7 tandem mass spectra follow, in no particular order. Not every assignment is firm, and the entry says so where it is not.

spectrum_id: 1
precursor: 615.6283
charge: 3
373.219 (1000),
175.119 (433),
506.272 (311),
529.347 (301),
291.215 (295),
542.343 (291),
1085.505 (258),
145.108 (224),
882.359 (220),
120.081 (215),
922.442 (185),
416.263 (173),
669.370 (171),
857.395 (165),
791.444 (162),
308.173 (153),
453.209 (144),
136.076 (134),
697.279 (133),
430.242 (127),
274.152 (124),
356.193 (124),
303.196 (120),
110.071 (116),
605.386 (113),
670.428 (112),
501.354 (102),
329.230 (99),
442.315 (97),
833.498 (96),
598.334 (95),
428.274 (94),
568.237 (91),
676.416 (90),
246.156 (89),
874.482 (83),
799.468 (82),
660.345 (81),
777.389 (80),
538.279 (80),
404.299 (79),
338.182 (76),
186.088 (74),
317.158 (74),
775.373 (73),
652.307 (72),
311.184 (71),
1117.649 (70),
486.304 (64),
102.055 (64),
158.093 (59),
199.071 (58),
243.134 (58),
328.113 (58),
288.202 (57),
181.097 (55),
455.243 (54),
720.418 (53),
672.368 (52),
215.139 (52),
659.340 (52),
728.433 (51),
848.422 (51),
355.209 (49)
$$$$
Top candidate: (+144.10)-TLGLFDTAGQEDYDR
ID confidence: confident
Annotation: imm E (102.055), imm F (120.081), imm Y (136.076), whole tag (145.108), y1-NH3 (158.093), y1 (175.119), b1 (246.156), b3 (416.263), y3 (453.209), a4 (501.354), b4 (529.347), y4 (568.237), b5 (676.416), y5 (697.279), b6 (791.444), b7-H2O (874.482), y7 (882.359)

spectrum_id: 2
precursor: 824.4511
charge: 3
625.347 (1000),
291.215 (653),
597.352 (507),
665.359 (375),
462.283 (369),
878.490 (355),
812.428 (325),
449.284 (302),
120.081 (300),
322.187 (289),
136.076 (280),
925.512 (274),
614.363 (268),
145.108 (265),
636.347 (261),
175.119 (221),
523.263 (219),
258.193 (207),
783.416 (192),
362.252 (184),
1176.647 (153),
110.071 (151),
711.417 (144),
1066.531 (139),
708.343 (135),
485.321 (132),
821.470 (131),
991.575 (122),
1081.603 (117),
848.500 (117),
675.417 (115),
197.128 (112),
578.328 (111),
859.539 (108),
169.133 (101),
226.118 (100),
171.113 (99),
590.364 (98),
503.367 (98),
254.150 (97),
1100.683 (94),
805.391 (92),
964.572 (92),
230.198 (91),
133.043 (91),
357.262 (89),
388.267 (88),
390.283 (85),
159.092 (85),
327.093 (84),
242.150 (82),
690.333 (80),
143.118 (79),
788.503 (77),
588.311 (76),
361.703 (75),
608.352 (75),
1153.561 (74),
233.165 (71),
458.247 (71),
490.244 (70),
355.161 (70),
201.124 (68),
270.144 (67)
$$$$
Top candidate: (+144.10)-IFGYPVGIIGNN(+0.98)GVLFSESAK(+144.10)
ID confidence: likely
Competing matches: (+144.10)-IFGYPVGIIGN(+0.98)NGVLFSESAK(+144.10) - unlikely
Annotation (first sequence): imm F (120.081), imm Y (136.076), int(GI-CO) (143.118), whole tag (145.108), int(PV-CO) (169.133), int(GI) (171.113), int(PV) (197.128), a1 (230.198), int(PVG) (254.150), b1 (258.193), y1 (291.215), y2 (362.252), y3 (449.284), b3 (462.283), y4 (578.328), a4 (597.352), b4 (625.347), y5 (665.359), y6 (812.428), b6 (821.470), b7 (878.490), y7 (925.512), b8 (991.575), y9 (1081.603)

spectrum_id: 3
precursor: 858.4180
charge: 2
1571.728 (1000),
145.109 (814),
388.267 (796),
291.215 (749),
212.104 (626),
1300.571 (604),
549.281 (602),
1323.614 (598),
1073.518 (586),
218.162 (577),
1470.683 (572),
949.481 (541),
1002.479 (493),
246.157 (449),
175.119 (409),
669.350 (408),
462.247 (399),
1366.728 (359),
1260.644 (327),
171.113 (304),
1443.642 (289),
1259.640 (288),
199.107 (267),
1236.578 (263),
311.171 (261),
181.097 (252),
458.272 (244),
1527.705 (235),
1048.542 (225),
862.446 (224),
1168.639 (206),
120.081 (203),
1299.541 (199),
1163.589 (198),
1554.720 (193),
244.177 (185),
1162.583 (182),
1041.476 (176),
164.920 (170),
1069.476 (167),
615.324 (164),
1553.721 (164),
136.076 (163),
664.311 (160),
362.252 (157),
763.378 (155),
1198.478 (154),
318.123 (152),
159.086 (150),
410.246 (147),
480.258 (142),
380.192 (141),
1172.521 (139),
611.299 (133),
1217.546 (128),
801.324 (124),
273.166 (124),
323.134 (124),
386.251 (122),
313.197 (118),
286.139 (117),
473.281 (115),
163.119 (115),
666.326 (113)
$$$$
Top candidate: (+144.10)-TFSYAGFEMQPK(+144.10), carrying a sodium ion in place of a proton (+21.982 Da) at an undetermined site
ID confidence: probable
Annotation: imm F (120.081), imm Y (136.076), whole tag (145.109), a1 (218.162), b1 (246.157), y1 (291.215), y2 (388.267), b3-H2O (462.247), b3 (480.258), y7 (1002.479), a8 (1041.476), b8 (1069.476), y8 (1073.518), y9 (1236.578), y10 (1323.614), y11 (1470.683)

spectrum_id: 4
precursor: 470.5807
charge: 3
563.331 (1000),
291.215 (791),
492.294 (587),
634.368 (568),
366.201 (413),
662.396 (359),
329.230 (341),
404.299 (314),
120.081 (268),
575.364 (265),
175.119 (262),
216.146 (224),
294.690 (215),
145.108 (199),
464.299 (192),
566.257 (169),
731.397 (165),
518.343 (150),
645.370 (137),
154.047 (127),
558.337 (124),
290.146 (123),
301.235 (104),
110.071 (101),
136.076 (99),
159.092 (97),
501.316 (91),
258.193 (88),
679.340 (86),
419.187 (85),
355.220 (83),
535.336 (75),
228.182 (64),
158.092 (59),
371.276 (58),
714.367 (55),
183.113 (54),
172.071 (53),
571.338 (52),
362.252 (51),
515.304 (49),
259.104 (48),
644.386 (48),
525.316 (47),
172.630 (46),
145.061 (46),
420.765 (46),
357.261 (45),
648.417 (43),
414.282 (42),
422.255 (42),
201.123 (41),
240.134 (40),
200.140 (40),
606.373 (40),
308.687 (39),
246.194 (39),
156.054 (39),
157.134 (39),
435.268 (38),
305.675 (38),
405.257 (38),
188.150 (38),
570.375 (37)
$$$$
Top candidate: (+144.10)-RAPFDLFEN(+0.98)R
ID confidence: confident
Annotation: imm F (120.081), whole tag (145.108), y1-NH3 (158.092), y1 (175.119), y2 (290.146), b4^2 (308.687), b2-NH3 (355.220), b5^2 (366.201), y3 (419.187), y4 (566.257), y5 (679.340), b5-NH3 (714.367), b5 (731.397)

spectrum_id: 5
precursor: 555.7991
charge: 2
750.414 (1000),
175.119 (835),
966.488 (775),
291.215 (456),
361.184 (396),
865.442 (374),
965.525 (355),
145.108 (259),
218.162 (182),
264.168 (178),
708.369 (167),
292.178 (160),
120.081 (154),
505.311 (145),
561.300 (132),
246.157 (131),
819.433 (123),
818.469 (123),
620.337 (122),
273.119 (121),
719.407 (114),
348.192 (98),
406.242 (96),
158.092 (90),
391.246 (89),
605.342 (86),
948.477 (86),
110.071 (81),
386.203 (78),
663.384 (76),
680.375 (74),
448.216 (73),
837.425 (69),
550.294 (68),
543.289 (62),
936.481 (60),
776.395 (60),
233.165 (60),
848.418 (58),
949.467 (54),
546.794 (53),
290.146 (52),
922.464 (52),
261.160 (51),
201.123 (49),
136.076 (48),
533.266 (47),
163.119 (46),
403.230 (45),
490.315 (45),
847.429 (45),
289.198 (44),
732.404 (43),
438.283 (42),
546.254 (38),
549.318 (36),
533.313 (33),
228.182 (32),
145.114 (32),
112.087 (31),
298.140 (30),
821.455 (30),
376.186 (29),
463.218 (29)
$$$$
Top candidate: (+144.10)-TN(+0.98)SLFIDR
ID confidence: confident
Annotation: imm R-NH3 (112.087), imm F (120.081), whole tag (145.108), y1-NH3 (158.092), y1 (175.119), int(SL) (201.123), a1 (218.162), int(LF-CO) (233.165), b1 (246.157), int(LF) (261.160), y2-NH3 (273.119), y2 (290.146), int(SLF) (348.192), b2 (361.184), int(FID) (376.186), y3-NH3 (386.203), y3 (403.230), b3 (448.216), int(N(+0.98)SLF) (463.218), b4-H2O (543.289), precursor-H2O^2 (546.794), y4 (550.294), b4 (561.300), y5 (663.384), a5 (680.375), b5 (708.369), y6-H2O (732.404), y6 (750.414), b6 (821.455), y7-H2O (847.429), y7-NH3 (848.418), y7 (865.442), b7 (936.481)

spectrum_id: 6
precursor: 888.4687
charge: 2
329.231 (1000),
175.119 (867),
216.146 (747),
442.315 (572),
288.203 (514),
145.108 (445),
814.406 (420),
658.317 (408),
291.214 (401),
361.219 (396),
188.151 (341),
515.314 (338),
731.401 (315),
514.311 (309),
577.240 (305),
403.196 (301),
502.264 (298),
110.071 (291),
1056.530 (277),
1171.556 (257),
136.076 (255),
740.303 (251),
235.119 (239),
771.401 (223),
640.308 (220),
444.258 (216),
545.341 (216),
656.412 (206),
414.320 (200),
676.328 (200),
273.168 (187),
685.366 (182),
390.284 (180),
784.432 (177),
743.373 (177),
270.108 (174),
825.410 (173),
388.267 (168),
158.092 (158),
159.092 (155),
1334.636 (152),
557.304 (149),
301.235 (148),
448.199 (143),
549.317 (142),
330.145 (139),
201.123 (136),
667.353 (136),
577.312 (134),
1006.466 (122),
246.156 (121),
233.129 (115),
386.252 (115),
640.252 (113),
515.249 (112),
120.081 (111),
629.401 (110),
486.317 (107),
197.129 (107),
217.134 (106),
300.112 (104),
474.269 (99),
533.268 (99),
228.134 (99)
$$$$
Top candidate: (+144.10)-AILVDLEP(+15.99)GTMDSVR
ID confidence: unlikely
Competing matches: (+144.10)-ALITNIC(+57.02)DGELASVR - unlikely; (+144.10)-AILVDLEPGTM(+15.99)DSVR - unlikely
Annotation (first sequence): whole tag (145.108), y1-NH3 (158.092), y1 (175.119), a1 (188.151), b1 (216.146), a2 (301.235), b2 (329.231), y3 (361.219), a3 (414.320), b3 (442.315), b5 (656.412), y12 (1334.636)

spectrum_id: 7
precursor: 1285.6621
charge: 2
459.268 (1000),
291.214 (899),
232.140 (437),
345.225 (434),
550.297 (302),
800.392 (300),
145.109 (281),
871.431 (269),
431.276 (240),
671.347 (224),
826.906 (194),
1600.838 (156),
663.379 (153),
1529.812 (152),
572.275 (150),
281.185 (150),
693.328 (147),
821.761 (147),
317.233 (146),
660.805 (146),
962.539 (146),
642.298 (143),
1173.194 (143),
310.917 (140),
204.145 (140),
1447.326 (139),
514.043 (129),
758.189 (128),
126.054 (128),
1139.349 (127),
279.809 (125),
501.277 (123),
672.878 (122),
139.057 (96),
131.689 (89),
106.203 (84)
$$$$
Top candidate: unknown

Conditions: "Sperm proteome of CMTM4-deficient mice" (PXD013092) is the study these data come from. The sample was sourced from Mus musculus. The sample: material: sperm; itraq mix: Cmtm4 knockout and wild type. The proteins were cleaved with trypsin. Instrument used: Q Exactive.